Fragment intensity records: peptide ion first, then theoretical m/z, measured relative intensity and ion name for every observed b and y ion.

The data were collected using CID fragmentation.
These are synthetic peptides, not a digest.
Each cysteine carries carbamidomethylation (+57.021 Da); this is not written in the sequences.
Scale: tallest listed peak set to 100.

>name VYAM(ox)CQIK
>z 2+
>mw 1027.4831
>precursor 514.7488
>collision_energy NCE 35
mz 929.422 intens 6 = y7
mz 882.385 intens 11 = b7
mz 769.301 intens 2 = b6
mz 766.359 intens 100 = y6
mz 695.321 intens 14 = y5
mz 641.242 intens 1 = b5
mz 548.286 intens 6 = y4
mz 481.212 intens 3 = b4
mz 465.215 intens 29 = y7++
mz 388.255 intens 1 = y3
mz 383.683 intens 10 = y6++
mz 334.176 intens 5 = b3
mz 274.647 intens 1 = y4++
mz 263.139 intens 23 = b2
mz 260.197 intens 2 = y2
mz 147.113 intens 1 = y1

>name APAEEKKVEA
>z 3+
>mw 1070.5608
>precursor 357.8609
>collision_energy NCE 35
mz 903.478 intens 1 = y8
mz 832.441 intens 1 = y7
mz 703.398 intens 1 = y6
mz 626.314 intens 1 = b6
mz 574.356 intens 1 = y5
mz 500.769 intens 100 = y9++
mz 498.219 intens 1 = b5
mz 491.764 intens 5 = b9++
mz 452.243 intens 48 = y8++
mz 446.261 intens 1 = y4
mz 427.243 intens 1 = b8++
mz 416.724 intens 1 = y7++
mz 377.708 intens 1 = b7++
mz 369.177 intens 6 = b4
mz 352.203 intens 14 = y6++
mz 318.166 intens 1 = y3
mz 287.682 intens 3 = y5++
mz 240.134 intens 1 = b3
mz 223.634 intens 1 = y4++
mz 219.098 intens 1 = y2
mz 169.097 intens 5 = b2

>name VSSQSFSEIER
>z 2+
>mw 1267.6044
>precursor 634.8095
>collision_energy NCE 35
mz 1169.543 intens 8 = y10
mz 1094.500 intens 7 = b10
mz 1082.511 intens 29 = y9
mz 995.479 intens 16 = y8
mz 965.457 intens 6 = b9
mz 867.421 intens 100 = y7
mz 852.373 intens 6 = b8
mz 780.389 intens 61 = y6
mz 723.331 intens 3 = b7
mz 636.299 intens 1 = b6
mz 633.320 intens 1 = y5
mz 585.275 intens 18 = y10++
mz 546.288 intens 19 = y4
mz 541.759 intens 65 = y9++
mz 489.230 intens 17 = b5
mz 434.214 intens 1 = y7++
mz 417.246 intens 29 = y3
mz 402.198 intens 9 = b4
mz 317.164 intens 1 = y5++
mz 304.162 intens 17 = y2
mz 274.140 intens 1 = b3
mz 187.108 intens 3 = b2

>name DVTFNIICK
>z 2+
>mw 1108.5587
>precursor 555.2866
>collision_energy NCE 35
mz 994.539 intens 1 = y8
mz 963.460 intens 15 = b8
mz 895.471 intens 100 = y7
mz 803.430 intens 13 = b7
mz 794.423 intens 29 = y6
mz 690.346 intens 14 = b6
mz 647.354 intens 29 = y5
mz 577.262 intens 3 = b5
mz 533.312 intens 9 = y4
mz 497.773 intens 2 = y8++
mz 463.219 intens 3 = b4
mz 448.239 intens 43 = y7++
mz 420.228 intens 20 = y3
mz 397.715 intens 1 = y6++
mz 324.181 intens 1 = y5++
mz 316.150 intens 11 = b3
mz 307.143 intens 23 = y2
mz 267.159 intens 1 = y4++
mz 215.103 intens 24 = b2

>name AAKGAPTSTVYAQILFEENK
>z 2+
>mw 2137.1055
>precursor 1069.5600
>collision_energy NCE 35
mz 1992.007 intens 2 = b19
mz 1877.964 intens 8 = b18
mz 1867.944 intens 19 = y17
mz 1810.922 intens 7 = y16
mz 1748.922 intens 13 = b17
mz 1739.885 intens 100 = y15
mz 1642.832 intens 7 = y14
mz 1619.879 intens 12 = b16
mz 1541.785 intens 10 = y13
mz 1472.811 intens 28 = b15
mz 1454.753 intens 17 = y12
mz 1359.727 intens 25 = b14
mz 1353.705 intens 22 = y11
mz 1254.636 intens 48 = y10
mz 1246.643 intens 17 = b13
mz 1118.584 intens 15 = b12
mz 1091.573 intens 28 = y9
mz 1047.547 intens 44 = b11
mz 1034.042 intens 17 = y19++
mz 1020.536 intens 22 = y8
mz 998.523 intens 62 = y18++
mz 996.507 intens 12 = b19++
mz 939.486 intens 14 = b18++
mz 934.475 intens 6 = y17++
mz 892.477 intens 16 = y7
mz 884.484 intens 21 = b10
mz 874.965 intens 5 = b17++
mz 870.446 intens 7 = y15++
mz 810.443 intens 40 = b16++
mz 785.415 intens 9 = b9
mz 779.393 intens 33 = y6
mz 771.396 intens 3 = y13++
mz 736.909 intens 5 = b15++
mz 684.367 intens 4 = b8
mz 680.367 intens 4 = b14++
mz 677.356 intens 2 = y11++
mz 666.309 intens 25 = y5
mz 597.336 intens 10 = b7
mz 524.277 intens 4 = b11++
mz 519.241 intens 13 = y4
mz 496.288 intens 4 = b6
mz 399.235 intens 22 = b5
mz 390.198 intens 4 = y3
mz 328.198 intens 1 = b4

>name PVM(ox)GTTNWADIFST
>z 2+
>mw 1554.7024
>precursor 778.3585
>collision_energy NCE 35
mz 1436.651 intens 1 = b13
mz 1359.589 intens 1 = y12
mz 1349.620 intens 46 = b12
mz 1212.553 intens 1 = y11
mz 1202.551 intens 100 = b11
mz 1155.532 intens 1 = y10
mz 1089.467 intens 40 = b10
mz 1054.484 intens 4 = y9
mz 974.440 intens 27 = b9
mz 953.436 intens 5 = y8
mz 903.403 intens 23 = b8
mz 839.393 intens 10 = y7
mz 717.324 intens 13 = b7
mz 653.314 intens 15 = y6
mz 603.281 intens 5 = b6
mz 582.277 intens 10 = y5
mz 502.233 intens 4 = b5
mz 467.250 intens 3 = y4
mz 401.185 intens 1 = b4
mz 354.166 intens 19 = y3
mz 344.164 intens 2 = b3

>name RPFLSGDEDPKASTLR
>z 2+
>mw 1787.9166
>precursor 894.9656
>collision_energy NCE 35
mz 1632.823 intens 3 = y15
mz 1614.812 intens 2 = b15
mz 1535.770 intens 3 = y14
mz 1501.728 intens 1 = b14
mz 1400.680 intens 1 = b13
mz 1388.702 intens 1 = y13
mz 1313.648 intens 1 = b12
mz 1275.618 intens 1 = y12
mz 1242.611 intens 1 = b11
mz 1188.585 intens 1 = y11
mz 1131.564 intens 1 = y10
mz 1114.516 intens 1 = b10
mz 1017.464 intens 85 = b9
mz 1016.537 intens 12 = y9
mz 902.437 intens 2 = b8
mz 887.495 intens 5 = y8
mz 816.915 intens 2 = y15++
mz 807.910 intens 1 = b15++
mz 773.394 intens 47 = b7
mz 772.468 intens 100 = y7
mz 768.389 intens 1 = y14++
mz 751.368 intens 1 = b14++
mz 700.844 intens 1 = b13++
mz 694.854 intens 1 = y13++
mz 675.415 intens 1 = y6
mz 658.367 intens 1 = b6
mz 657.328 intens 1 = b12++
mz 638.312 intens 1 = y12++
mz 601.346 intens 1 = b5
mz 566.286 intens 1 = y10++
mz 557.762 intens 1 = b10++
mz 547.320 intens 1 = y5
mz 514.314 intens 1 = b4
mz 508.772 intens 1 = y9++
mz 476.283 intens 1 = y4
mz 451.722 intens 1 = b8++
mz 444.251 intens 1 = y8++
mz 401.230 intens 1 = b3
mz 389.251 intens 1 = y3
mz 288.203 intens 1 = y2
mz 254.161 intens 1 = b2

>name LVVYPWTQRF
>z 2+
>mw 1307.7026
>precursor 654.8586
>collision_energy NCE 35
mz 1195.626 intens 1 = y9
mz 1143.631 intens 1 = b9
mz 1096.557 intens 21 = y8
mz 997.489 intens 41 = y7
mz 987.530 intens 2 = b8
mz 859.471 intens 2 = b7
mz 834.426 intens 100 = y6
mz 758.424 intens 2 = b6
mz 737.373 intens 4 = y5
mz 598.317 intens 2 = y9++
mz 572.344 intens 18 = b5
mz 572.319 intens 18 = b9++
mz 551.294 intens 4 = y4
mz 548.782 intens 14 = y8++
mz 499.248 intens 20 = y7++
mz 475.292 intens 15 = b4
mz 450.246 intens 2 = y3
mz 417.716 intens 23 = y6++
mz 369.190 intens 1 = y5++
mz 322.187 intens 2 = y2
mz 312.228 intens 19 = b3
mz 213.160 intens 12 = b2

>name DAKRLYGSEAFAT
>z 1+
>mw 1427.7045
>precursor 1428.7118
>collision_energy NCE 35
mz 1313.685 intens 100 = y12
mz 1309.654 intens 16 = b12
mz 1242.648 intens 5 = y11
mz 1238.616 intens 4 = b11
mz 1114.553 intens 6 = y10
mz 1091.548 intens 2 = b10
mz 1020.511 intens 21 = b9
mz 958.452 intens 1 = y9
mz 891.468 intens 1 = b8
mz 845.368 intens 1 = y8
mz 804.436 intens 1 = b7
mz 747.415 intens 1 = b6
mz 682.304 intens 1 = y7
mz 625.283 intens 1 = y6
mz 584.352 intens 1 = b5
mz 538.251 intens 1 = y5
mz 471.267 intens 1 = b4
mz 409.208 intens 1 = y4

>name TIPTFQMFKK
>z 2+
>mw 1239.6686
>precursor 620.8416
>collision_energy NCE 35
mz 1139.628 intens 1 = y9
mz 1094.570 intens 1 = b9
mz 1026.544 intens 18 = y8
mz 966.475 intens 1 = b8
mz 929.491 intens 1 = y7
mz 828.444 intens 1 = y6
mz 819.407 intens 1 = b7
mz 688.366 intens 1 = b6
mz 681.375 intens 1 = y5
mz 570.318 intens 1 = y9++
mz 560.308 intens 1 = b5
mz 553.317 intens 1 = y4
mz 547.789 intens 1 = b9++
mz 513.776 intens 100 = y8++
mz 465.249 intens 1 = y7++
mz 422.276 intens 1 = y3
mz 414.725 intens 1 = y6++
mz 413.239 intens 1 = b4
mz 312.192 intens 1 = b3
mz 275.208 intens 1 = y2
mz 215.139 intens 2 = b2

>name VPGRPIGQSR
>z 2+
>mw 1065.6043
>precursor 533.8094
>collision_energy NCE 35
mz 967.543 intens 1 = y9
mz 892.500 intens 16 = b9
mz 870.490 intens 1 = y8
mz 813.469 intens 1 = y7
mz 805.468 intens 6 = b8
mz 677.409 intens 2 = b7
mz 657.368 intens 100 = y6
mz 620.388 intens 6 = b6
mz 560.315 intens 2 = y5
mz 507.304 intens 9 = b5
mz 484.275 intens 17 = y9++
mz 447.231 intens 7 = y4
mz 435.749 intens 19 = y8++
mz 410.251 intens 31 = b4
mz 407.238 intens 9 = y7++
mz 403.238 intens 2 = b8++
mz 390.210 intens 1 = y3
mz 339.208 intens 1 = b7++
mz 329.188 intens 4 = y6++
mz 262.151 intens 3 = y2
mz 254.156 intens 2 = b5++
mz 254.150 intens 2 = b3
mz 197.128 intens 11 = b2
mz 175.119 intens 15 = y1